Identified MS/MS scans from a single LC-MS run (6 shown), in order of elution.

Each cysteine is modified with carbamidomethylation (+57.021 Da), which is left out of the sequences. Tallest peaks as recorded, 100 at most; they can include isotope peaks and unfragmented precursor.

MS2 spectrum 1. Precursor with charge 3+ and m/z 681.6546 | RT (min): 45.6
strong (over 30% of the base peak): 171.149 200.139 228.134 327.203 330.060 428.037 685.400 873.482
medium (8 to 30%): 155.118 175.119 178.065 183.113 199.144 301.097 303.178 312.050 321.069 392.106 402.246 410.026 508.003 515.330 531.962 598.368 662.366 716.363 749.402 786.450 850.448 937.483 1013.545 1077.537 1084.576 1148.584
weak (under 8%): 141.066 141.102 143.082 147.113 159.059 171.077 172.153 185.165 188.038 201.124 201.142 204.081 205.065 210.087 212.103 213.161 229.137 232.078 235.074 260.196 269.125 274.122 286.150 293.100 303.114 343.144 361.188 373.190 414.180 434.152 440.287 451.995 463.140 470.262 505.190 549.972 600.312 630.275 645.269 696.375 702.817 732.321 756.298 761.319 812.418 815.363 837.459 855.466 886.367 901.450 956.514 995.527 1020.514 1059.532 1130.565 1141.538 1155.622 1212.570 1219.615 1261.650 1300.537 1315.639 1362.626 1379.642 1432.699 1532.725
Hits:
  NIVLCCAAGM[Oxidation]STSM[Oxidation]LVQR (very high)
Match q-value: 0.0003
Peak assignments:
175.119 y1
200.139 a2
201.142 a2 iso1
228.134 b2
229.137 b2 iso1
286.150 y2-NH3
303.114 CAA internal
303.178 y2
327.203 b3
373.190 VLC internal
392.106 CCA internal
402.246 y3
434.152 LCC internal
440.287 b4
463.140 CCAA internal
505.190 LCCA internal
515.330 y4
598.368 y5-CH4SO
600.312 b5
662.366 y5
685.400 y6-CH4SO
749.402 y6
786.450 y7-CH4SO
850.448 y7
873.482 y8-CH4SO
937.483 y8
1020.514 y9-CH4SO
1077.537 y10-CH4SO
1141.538 y10
1212.570 y11
1219.615 y12-CH4SO
1379.642 y13-CH4SO

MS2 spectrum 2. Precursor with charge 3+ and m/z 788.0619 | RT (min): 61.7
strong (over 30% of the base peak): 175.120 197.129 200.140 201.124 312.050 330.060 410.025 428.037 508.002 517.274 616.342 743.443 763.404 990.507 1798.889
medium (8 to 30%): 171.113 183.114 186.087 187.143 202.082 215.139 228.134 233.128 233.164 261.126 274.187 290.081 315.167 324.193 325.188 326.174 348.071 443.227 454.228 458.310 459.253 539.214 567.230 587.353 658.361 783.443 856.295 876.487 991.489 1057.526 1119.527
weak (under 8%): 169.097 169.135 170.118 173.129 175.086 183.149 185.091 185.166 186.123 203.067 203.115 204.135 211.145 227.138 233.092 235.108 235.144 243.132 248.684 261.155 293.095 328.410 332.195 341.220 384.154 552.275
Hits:
  QVLFSTPYYDNSALFVGQQGK (high)
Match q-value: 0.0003
Peak assignments:
186.123 y2-H2O
200.140 a2
204.135 y2
228.134 b2
315.167 y3-NH3
324.193 b3-NH3
332.195 y3
341.220 b3
443.227 y4-NH3
517.274 y5
539.214 PYYD internal
616.342 y6
658.361 b6-H2O
763.404 y7
876.487 y8

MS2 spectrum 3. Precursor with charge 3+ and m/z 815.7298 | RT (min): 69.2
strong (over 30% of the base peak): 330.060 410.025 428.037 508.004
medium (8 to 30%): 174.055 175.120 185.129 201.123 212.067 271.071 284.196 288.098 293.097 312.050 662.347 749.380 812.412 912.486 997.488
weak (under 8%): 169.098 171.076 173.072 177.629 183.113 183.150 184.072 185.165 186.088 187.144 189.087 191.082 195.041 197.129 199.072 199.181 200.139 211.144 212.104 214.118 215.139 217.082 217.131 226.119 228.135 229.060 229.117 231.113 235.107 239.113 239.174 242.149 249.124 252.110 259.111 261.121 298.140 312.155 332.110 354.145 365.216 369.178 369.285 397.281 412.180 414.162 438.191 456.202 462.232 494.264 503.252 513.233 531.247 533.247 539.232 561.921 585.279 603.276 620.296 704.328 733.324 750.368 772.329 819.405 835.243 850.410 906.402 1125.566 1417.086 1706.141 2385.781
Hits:
  IAVLITDDFEDSEFTSPAEAFK (high)
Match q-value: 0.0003
Peak assignments:
183.113 y3²⁺
185.129 b2
284.196 b3
365.216 y3
369.285 a4
397.281 b4
494.264 y4
662.347 y6
749.380 y7
997.488 y9

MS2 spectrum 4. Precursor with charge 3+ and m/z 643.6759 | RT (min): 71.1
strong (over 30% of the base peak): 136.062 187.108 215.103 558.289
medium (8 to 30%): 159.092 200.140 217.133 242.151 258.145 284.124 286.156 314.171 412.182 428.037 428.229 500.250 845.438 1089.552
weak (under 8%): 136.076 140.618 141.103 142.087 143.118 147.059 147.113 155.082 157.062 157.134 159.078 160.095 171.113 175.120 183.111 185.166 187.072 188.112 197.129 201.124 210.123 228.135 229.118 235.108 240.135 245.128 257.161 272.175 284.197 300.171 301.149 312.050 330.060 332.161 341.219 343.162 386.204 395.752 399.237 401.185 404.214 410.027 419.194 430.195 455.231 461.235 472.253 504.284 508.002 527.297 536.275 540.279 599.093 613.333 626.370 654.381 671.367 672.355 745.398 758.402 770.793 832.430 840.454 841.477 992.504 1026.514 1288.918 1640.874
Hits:
  DVVWLQVPFSSLPGEQK (very high)
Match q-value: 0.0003
Peak assignments:
147.113 y1
155.082 PG internal
159.078 GE-CO internal
159.092 imm. W
160.095 imm. W iso1
183.111 SL-H2O internal
187.072 GE internal
187.108 a2
188.112 a2 iso1
197.129 VP internal
200.140 QV-CO internal
201.124 SL internal
215.103 b2
217.133 PF-CO internal
228.135 QV internal
235.108 FS internal
242.151 LQ internal
245.128 PF internal
257.161 y2-H2O
258.145 y2-NH3
272.175 WL-CO internal
284.124 PGE internal
286.156 VW internal
300.171 WL internal
314.171 b3
332.161 PFS internal
341.219 LQV internal
386.204 y3-H2O
399.237 VWL internal
404.214 y3
412.182 PGEQ internal
419.194 PFSS internal
428.229 WLQ internal
461.235 y4
472.253 a4
500.250 b4
527.297 VWLQ internal
536.275 y10-H2O²⁺
540.279 y5-H2O
558.289 y5
613.333 b5
671.367 y6
758.402 y7
840.454 b7
845.438 y8
992.504 y9
1089.552 y10

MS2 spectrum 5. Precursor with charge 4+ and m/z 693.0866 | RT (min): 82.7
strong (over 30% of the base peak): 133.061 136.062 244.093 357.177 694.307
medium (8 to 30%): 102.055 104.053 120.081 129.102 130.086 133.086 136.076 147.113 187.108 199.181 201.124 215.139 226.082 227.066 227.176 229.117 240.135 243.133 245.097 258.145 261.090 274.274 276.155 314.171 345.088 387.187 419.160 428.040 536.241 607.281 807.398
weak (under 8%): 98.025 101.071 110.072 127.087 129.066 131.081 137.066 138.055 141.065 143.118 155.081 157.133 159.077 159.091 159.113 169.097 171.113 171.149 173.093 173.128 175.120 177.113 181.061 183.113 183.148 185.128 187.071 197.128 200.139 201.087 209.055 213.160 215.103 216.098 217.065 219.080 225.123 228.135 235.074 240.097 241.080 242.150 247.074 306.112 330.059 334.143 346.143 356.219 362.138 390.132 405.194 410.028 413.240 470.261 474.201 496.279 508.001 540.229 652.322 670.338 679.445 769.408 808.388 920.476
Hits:
  DQIIEAVSAM[Oxidation]SVM[Oxidation]DVVELISAMEEK (very high)
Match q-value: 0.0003
Peak assignments:
101.071 imm. Q
102.055 imm. E
104.053 imm. M
129.102 y1-H2O
130.086 y1-NH3
147.113 y1
216.098 a2
226.082 b2-H2O
227.066 b2-NH3
244.093 b2
245.097 b2 iso1
258.145 y2-H2O
276.155 y2
306.112 SAM[Oxidation] internal
314.171 IEA internal
334.143 M[Oxidation]SV internal
356.219 IIE internal
357.177 b3
362.138 VM[Oxidation]D internal
387.187 y3-H2O
390.132 MEE internal
405.194 y3
413.240 IEAV internal
419.160 SAME internal
470.261 b4
536.241 y4
607.281 y5
652.322 b6-H2O
670.338 b6
769.408 b7
807.398 y7
920.476 y8

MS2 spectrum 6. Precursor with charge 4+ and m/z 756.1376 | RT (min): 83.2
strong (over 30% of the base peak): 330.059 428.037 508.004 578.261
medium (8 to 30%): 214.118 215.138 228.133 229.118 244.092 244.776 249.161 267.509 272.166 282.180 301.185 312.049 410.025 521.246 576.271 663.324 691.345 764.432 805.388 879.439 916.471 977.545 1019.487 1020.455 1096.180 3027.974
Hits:
  VSLIHVDVNYSDLYTGLIDVNLGDMQK (high)
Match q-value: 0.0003
Peak assignments:
282.180 b3-H2O
578.261 y5
663.324 b12-NH3²⁺
691.345 y6
764.432 b7
805.388 y7
977.545 b9
1019.487 y9

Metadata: Enzymatic digestion was performed using trypsin.